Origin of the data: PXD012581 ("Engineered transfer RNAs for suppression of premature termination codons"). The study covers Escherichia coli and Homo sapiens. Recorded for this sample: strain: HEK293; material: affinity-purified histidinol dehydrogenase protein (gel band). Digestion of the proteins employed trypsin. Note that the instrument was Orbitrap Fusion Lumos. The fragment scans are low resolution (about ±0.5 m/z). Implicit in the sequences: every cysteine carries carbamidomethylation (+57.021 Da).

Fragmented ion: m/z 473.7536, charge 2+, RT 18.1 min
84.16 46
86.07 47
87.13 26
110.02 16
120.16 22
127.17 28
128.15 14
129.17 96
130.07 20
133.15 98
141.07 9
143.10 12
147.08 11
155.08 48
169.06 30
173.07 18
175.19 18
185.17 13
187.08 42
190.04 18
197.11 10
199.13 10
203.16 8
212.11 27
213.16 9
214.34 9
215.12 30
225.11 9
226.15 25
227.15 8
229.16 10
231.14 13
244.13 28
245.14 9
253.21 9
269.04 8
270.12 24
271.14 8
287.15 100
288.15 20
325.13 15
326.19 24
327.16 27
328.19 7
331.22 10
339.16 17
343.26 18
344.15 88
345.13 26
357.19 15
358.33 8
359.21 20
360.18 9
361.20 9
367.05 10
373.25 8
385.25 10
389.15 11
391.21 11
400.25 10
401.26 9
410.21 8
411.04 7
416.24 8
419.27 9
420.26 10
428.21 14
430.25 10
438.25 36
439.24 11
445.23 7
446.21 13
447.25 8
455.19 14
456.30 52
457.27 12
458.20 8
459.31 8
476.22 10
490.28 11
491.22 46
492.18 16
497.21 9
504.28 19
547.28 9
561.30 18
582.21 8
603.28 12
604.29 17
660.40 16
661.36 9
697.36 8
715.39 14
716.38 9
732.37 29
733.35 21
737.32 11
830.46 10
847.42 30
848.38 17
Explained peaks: 133.15 y1+ | 190.04 y2+ | 287.15 y3+ | 344.15 y4+ | 491.22 y5+ | 604.29 y6+ | 732.37 y7+ | 847.42 y8+ | 215.12 b2+ | 343.26 b3+ | 456.30 b4+ | 603.28 b5+ | 660.40 b6+ | 173.07 y2-NH3+ | 270.12 y3-NH3+ | 327.16 y4-NH3+ | 715.39 y7-NH3+ | 830.46 y8-NH3+ | 197.11 b2-H2O+ | 325.13 b3-H2O+ | 326.19 b3-NH3+ | 438.25 b4-H2O+ | 187.08 a2+ | 86.07 imm(L/I) | 120.16 imm(F) | 457.27 b4+ isotope | 492.18 y5+ isotope | 661.36 b6+ isotope | 716.38 y7-NH3+ isotope | 848.38 y8+ isotope
Assignment: VDKIFGPGN
Posterior probability: 99%
Precursor mass error: +0.7 ppm; Share of listed intensity explained: 46%; Bond coverage: 8 of 8; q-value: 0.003; Protein: Histidinol dehydrogenase (hisD, Q8X8T3); Species: Escherichia coli; Precursor neutral mass: 945.493 Da